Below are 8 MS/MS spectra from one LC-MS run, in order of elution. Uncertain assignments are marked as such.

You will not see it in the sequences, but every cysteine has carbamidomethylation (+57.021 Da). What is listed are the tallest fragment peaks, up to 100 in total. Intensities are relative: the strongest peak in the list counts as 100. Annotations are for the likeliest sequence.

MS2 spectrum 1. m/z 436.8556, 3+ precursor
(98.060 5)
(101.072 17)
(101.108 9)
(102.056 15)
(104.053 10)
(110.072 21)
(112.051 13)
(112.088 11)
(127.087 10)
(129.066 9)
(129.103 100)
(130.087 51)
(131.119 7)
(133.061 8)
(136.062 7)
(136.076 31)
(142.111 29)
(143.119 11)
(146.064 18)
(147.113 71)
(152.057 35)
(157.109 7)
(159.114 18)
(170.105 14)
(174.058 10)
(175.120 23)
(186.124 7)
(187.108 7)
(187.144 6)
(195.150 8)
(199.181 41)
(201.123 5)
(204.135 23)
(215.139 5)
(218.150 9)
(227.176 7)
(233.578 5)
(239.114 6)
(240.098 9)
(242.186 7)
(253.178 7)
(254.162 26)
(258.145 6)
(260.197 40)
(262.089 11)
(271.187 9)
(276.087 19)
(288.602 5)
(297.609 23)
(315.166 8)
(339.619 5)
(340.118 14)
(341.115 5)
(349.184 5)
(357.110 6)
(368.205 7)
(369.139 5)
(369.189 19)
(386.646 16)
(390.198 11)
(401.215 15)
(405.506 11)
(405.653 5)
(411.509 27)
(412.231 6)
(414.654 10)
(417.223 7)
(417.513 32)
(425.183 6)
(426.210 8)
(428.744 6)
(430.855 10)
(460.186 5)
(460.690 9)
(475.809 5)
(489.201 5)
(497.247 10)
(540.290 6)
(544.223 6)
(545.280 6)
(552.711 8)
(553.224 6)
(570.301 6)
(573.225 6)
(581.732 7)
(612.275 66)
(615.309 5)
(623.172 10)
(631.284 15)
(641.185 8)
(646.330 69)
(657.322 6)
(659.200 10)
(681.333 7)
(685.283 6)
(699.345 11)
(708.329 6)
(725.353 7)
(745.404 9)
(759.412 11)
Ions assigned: y1 147.113 | y2 204.135 | y4 390.198 | y7 759.412 | b2 254.162 | b5²⁺ 339.619 | b7²⁺ 460.186 | b9²⁺ 553.224 | b10²⁺ 581.732 | y1-H2O 129.103 | y1-NH3 130.087 | y2-H2O 186.124 | y2-NH3 187.108 | y3-H2O 315.166 | b9-H2O²⁺ 544.223 | b10-NH3²⁺ 573.225 | prec-H2O³⁺ 430.855 | immonium Q 101.072 | immonium K 101.108 | immonium E 102.056 | immonium R-NH3 112.088
Peptide call: RPDQQLQGEGK and an iron(III) ion in place of three protons (+52.911 Da), position not fixed by the fragments [90%]

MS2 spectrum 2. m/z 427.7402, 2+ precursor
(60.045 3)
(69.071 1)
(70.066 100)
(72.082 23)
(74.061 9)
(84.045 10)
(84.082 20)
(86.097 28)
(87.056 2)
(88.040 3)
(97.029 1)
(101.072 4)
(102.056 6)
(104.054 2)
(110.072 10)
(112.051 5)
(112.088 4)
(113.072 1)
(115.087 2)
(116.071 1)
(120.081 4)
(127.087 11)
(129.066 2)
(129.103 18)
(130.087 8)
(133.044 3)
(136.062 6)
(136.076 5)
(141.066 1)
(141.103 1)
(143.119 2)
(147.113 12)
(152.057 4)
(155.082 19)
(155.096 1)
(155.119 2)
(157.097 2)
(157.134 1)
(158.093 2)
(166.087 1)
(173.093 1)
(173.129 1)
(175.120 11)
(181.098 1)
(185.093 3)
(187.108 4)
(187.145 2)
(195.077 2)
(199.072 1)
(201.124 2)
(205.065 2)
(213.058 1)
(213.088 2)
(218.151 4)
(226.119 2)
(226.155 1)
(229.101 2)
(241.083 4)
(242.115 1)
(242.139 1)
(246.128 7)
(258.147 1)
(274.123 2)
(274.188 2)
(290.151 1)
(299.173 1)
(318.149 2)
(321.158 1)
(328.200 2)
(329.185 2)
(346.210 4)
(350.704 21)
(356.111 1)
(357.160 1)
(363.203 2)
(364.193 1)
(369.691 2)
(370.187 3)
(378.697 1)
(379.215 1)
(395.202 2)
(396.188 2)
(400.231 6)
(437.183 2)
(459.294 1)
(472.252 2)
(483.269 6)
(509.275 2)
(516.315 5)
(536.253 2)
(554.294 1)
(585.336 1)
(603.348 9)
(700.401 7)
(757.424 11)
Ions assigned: y1 147.113 | y2 218.151 | y3 346.210 | y4 459.294 | y5 516.315 | y6 603.348 | y7 700.401 | y7²⁺ 350.704 | y8 757.424 | y8²⁺ 379.215 | b2 155.082 | b5 396.188 | b6 509.275 | y1-H2O 129.103 | y1-NH3 130.087 | y2-NH3 201.124 | y3-H2O 328.200 | y3-NH3 329.185 | y6-H2O 585.336 | b4-H2O 321.158 | a2 127.087 | internal PS-CO 157.097 | internal PS 185.093 | internal GPS 242.115 | internal SGL 258.147 | internal GLQ 299.173 | internal PSGLQA 554.294 | immonium S 60.045 | immonium P 70.066 | immonium Q-NH3 84.045 | immonium K-NH3 84.082 | immonium L/I 86.097 | immonium Q 101.072
Peptide call: PGPSGLQAK [99%]

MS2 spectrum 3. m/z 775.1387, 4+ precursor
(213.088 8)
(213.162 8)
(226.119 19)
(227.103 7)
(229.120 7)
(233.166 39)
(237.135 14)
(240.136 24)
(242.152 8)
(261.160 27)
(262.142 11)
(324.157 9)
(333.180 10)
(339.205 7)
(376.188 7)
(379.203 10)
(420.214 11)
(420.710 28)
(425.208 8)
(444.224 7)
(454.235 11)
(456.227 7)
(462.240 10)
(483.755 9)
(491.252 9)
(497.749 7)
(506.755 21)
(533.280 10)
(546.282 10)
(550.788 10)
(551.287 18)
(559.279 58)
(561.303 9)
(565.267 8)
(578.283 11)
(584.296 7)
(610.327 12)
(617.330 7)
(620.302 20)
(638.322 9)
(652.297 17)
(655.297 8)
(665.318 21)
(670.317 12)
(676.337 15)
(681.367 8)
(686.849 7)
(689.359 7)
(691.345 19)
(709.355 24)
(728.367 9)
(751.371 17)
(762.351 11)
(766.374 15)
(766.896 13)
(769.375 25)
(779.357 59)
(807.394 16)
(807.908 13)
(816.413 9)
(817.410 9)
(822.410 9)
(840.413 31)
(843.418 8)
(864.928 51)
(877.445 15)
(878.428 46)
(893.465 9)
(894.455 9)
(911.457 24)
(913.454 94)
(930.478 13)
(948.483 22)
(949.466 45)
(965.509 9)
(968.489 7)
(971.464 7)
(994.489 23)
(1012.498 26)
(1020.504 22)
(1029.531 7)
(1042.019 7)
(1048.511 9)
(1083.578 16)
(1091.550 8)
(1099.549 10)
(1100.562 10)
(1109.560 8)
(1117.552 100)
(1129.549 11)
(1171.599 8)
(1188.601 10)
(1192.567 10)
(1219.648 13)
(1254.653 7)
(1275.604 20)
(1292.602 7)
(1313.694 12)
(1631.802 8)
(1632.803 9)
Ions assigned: y2 262.142 | y3 333.180 | y4 420.214 | y5 491.252 | y6 578.283 | y7 665.318 | y8 779.357 | y9 878.428 | y10 949.466 | y11 1020.504 | y12 1117.552 | y12²⁺ 559.279 | y13 1188.601 | y14 1275.604 | y14²⁺ 638.322 | y18 1631.802 | y18²⁺ 816.413 | y19²⁺ 864.928 | y20²⁺ 913.454 | b2 261.160 | b8 843.418 | b9 930.478 | b10 1029.531 | b11 1100.562 | b12 1171.599 | y7-H2O²⁺ 324.157 | y12-H2O 1099.549 | y18-H2O²⁺ 807.394 | b13-H2O 1254.653 | b17-H2O 1632.803 | a2 233.166 | internal PE 227.103 | internal APA 240.136 | internal VAA 242.152 | internal PAAV 339.205 | internal PPPS 379.203 | internal PPET 425.208 | internal PPSTA 454.235 | internal PPPSTA 551.287
Peptide call: IFPPETSASVAATPPPSTASAPAAVNSSASADK [99%]

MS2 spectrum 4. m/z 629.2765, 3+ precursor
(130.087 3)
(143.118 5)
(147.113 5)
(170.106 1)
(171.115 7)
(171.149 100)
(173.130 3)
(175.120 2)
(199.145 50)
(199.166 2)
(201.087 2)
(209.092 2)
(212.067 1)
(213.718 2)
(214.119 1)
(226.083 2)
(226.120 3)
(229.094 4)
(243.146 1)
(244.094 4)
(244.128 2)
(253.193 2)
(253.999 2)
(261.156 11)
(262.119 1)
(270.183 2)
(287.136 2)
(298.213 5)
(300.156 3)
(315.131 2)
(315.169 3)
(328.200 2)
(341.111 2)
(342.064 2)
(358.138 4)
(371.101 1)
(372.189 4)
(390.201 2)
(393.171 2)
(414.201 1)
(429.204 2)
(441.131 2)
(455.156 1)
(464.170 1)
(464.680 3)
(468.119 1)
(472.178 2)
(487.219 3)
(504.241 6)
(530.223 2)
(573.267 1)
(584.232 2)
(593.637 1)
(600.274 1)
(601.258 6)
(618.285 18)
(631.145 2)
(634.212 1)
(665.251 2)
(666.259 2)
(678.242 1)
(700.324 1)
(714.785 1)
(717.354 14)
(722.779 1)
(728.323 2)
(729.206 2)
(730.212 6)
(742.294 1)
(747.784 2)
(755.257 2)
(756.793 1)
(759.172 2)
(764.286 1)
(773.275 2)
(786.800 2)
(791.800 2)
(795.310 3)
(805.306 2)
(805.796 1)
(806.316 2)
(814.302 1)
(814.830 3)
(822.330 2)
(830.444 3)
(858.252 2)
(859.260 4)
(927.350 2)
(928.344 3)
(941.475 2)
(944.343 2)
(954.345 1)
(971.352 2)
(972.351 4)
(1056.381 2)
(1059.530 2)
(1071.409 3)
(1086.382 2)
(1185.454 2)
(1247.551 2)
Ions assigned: y1 147.113 | y2 261.156 | y3 390.201 | y4 504.241 | y5 618.285 | y6 717.354 | y7 830.444 | b2 199.145 | b3 298.213 | b6 665.251 | b8 927.350 | b9 1056.381 | y1-NH3 130.087 | y2-H2O 243.146 | y2-NH3 244.128 | y3-H2O 372.189 | y4-NH3 487.219 | y5-H2O 600.274 | y5-NH3 601.258 | y6-NH3 700.324 | y8-H2O 941.475 | a2 171.149 | internal VA-CO 143.118 | internal VA 171.115 | internal VN 214.119 | internal NE-H2O 226.083 | internal NN 229.094 | internal NE 244.094 | internal AE(+52.91) 253.999 | internal NF 262.119 | internal VVA 270.183 | internal NNE 358.138 | internal NNEN 472.178
Peptide call: VVVAENFDEIVNNENK, carrying an iron(III) ion in place of three protons (+52.911 Da) at an undetermined site [90%]

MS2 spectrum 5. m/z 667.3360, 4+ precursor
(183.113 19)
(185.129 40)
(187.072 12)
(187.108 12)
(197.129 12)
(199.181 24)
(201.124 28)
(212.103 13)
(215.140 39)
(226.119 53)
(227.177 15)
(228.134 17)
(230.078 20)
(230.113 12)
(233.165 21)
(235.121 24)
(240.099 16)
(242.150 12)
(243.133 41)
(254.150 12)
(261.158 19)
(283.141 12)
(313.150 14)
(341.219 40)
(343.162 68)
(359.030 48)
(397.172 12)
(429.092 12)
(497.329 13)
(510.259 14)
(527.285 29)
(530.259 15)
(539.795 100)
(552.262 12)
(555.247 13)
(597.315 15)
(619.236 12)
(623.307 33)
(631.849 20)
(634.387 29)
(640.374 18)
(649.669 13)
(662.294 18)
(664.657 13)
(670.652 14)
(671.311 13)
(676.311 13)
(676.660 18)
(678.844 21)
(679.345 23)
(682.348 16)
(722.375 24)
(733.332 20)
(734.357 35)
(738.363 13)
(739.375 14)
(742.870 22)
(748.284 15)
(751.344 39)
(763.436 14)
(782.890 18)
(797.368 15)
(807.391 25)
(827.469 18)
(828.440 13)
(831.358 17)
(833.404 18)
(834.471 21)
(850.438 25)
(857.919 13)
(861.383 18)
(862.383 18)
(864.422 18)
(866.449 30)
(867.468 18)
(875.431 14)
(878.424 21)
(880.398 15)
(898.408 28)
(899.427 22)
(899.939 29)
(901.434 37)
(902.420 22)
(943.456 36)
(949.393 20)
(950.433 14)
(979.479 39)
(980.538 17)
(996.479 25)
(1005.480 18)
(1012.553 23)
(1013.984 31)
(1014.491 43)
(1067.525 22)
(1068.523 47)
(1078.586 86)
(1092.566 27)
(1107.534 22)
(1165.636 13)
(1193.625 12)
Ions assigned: y3 341.219 | y4 497.329 | y5 634.387 | y6 763.436 | y7 834.471 | y9 1078.586 | y9²⁺ 539.795 | y10 1193.625 | y10²⁺ 597.315 | y11²⁺ 678.844 | y12²⁺ 742.870 | y13²⁺ 807.391 | y14²⁺ 857.919 | y15²⁺ 901.434 | y17²⁺ 1013.984 | b2 185.129 | b5 527.285 | b6 640.374 | y12-NH3²⁺ 734.357 | y17-NH3²⁺ 1005.480 | b5-NH3 510.259 | internal PQS 313.150 | internal LND 343.162 | y11²⁺ isotope 679.345 | y17²⁺ isotope 1014.491
Peptide call: ALLNDIPQSTEQYDPFAEHRPPK [99%]

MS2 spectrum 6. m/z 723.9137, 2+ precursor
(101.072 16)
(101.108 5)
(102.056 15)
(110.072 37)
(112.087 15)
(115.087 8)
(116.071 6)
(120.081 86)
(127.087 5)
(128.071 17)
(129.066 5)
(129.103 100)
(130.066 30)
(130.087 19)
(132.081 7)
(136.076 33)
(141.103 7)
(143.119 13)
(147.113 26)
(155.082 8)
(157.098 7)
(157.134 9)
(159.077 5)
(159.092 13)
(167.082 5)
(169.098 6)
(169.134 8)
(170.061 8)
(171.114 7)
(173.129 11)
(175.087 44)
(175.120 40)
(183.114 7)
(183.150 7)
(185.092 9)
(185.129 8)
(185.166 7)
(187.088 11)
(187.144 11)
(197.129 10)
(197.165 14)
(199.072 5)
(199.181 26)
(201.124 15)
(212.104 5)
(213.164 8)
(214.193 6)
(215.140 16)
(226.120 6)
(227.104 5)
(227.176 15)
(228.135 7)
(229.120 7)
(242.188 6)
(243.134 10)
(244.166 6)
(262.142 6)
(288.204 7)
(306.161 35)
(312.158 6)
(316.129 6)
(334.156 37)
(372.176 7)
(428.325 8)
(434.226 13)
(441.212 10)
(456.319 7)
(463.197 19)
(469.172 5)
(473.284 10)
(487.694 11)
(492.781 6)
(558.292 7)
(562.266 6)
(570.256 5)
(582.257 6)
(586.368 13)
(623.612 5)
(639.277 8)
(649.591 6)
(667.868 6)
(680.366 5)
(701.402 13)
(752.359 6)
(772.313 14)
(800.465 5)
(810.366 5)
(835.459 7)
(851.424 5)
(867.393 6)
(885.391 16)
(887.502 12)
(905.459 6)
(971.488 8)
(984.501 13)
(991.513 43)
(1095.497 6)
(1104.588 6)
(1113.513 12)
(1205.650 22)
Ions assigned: y1 147.113 | y2 262.142 | y4 434.226 | y6 680.366 | y9 991.513 | y10 1104.588 | y11 1205.650 | b2 242.188 | b4 456.319 | y1-H2O 129.103 | y1-NH3 130.087 | a1 101.108 | a2 214.193 | a4 428.325 | immonium F 120.081
Peptide call: KITLPVDFVTADK [90%]

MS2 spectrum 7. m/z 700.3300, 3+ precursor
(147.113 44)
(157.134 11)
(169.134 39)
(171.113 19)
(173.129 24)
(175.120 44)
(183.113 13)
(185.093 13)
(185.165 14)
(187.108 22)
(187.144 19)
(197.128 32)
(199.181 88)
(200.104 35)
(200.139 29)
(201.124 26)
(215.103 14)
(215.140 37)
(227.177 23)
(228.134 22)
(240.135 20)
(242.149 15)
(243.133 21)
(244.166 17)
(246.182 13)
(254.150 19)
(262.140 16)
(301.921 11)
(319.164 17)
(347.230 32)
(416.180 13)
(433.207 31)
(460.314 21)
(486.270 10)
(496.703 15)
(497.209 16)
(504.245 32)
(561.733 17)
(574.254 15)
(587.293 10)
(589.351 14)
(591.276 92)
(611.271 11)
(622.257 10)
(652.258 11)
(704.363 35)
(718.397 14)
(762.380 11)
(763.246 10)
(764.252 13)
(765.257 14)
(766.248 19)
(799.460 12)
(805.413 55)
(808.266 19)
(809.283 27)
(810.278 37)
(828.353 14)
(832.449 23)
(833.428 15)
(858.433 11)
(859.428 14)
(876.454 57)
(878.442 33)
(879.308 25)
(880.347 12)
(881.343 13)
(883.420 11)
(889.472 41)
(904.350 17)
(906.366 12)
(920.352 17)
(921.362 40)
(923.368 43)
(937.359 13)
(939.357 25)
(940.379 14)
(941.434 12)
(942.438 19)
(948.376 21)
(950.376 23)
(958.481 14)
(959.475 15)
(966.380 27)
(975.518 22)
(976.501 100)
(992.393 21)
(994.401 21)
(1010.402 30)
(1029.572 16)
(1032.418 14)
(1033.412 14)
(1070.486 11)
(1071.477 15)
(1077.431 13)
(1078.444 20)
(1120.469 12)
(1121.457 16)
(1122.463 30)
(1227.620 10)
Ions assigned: y1 147.113 | y2 246.182 | y3 347.230 | y4 460.314 | y5 589.351 | y6 718.397 | y7 832.449 | y8 889.472 | y9 976.501 | b2 227.177 | b8 939.357 | b9 1010.402 | y9-H2O 958.481 | y9-NH3 959.475 | b8-H2O 921.362 | b9-H2O 992.393 | a2 199.181
Peptide call: LISLTDENALSGNEELTVK with an iron(III) ion in place of three protons (+52.911 Da); the site is not settled [90%]

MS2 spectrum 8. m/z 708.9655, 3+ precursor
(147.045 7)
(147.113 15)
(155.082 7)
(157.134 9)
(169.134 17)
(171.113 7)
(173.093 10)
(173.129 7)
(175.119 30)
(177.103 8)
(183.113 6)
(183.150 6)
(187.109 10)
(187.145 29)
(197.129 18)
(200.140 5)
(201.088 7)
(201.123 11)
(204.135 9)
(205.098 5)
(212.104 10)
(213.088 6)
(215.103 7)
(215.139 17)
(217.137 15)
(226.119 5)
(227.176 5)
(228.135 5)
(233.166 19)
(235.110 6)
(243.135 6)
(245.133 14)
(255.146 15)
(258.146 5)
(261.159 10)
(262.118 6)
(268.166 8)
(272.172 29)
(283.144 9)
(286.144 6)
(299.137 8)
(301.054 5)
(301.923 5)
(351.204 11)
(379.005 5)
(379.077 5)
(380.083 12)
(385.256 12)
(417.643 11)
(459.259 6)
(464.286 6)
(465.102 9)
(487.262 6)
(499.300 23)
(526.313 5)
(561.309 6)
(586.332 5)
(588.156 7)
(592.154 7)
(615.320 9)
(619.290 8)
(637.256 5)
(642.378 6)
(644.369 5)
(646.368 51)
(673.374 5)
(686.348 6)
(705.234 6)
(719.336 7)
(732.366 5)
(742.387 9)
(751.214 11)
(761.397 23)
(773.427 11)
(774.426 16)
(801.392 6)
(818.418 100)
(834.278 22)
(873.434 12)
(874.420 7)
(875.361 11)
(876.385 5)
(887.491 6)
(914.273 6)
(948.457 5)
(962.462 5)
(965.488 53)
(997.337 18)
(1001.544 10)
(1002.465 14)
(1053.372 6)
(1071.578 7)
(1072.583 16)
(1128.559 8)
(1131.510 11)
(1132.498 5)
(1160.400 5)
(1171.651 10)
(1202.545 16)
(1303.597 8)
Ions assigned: none made
Peptide call: unknown

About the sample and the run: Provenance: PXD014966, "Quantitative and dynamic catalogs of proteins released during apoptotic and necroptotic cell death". Organism of origin: Homo sapiens. The study maps proteins released by human myeloid cells undergoing TNF-induced apoptosis or necroptosis using label-free proteomics in time-course experiments. These runs are total proteomes of cells treated with vehicle, a caspase inhibitor, or TNF plus a SMAC mimetic for 1 to 7 hours. The sample: treatment: vehicle (DMSO); time: 7 h; method: label-free. Protease used: trypsin. The fragmentation method was HCD.